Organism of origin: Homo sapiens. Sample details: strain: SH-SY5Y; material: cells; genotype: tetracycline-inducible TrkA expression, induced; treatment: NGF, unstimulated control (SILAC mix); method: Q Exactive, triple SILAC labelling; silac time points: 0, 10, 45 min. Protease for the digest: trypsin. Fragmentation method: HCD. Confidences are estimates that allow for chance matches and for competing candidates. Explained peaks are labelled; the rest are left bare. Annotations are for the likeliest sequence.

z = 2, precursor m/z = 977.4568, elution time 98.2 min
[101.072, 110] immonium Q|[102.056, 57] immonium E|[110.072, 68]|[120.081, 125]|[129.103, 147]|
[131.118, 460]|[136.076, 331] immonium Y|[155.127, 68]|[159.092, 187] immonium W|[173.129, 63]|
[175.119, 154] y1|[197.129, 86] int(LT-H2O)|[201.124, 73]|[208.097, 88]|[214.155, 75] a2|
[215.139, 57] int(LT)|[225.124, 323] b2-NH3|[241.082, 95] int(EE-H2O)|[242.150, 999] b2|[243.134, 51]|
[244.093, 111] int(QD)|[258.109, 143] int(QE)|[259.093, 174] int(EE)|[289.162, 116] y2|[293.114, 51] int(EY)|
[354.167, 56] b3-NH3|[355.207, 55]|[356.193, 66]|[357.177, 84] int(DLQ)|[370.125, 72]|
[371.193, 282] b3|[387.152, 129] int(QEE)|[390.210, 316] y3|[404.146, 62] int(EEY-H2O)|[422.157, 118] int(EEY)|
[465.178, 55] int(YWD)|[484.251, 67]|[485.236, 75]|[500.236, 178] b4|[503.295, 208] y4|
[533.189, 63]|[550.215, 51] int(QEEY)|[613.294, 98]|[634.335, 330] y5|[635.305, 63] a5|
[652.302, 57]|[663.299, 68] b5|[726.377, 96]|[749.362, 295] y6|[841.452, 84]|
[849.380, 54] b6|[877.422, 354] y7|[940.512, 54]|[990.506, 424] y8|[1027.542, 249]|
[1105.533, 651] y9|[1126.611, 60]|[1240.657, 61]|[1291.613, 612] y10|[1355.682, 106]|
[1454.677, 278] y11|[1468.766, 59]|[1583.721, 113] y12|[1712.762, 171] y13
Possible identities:
#1 LQEEYWDLQDMLTNR [99%]
PTMs: none
Monoisotopic mass: 1952.8938 Da
Explained intensity: 76%
Species: Homo sapiens
Neutral mass: 1952.899 Da
Residues the ladder does not order: L1-Q2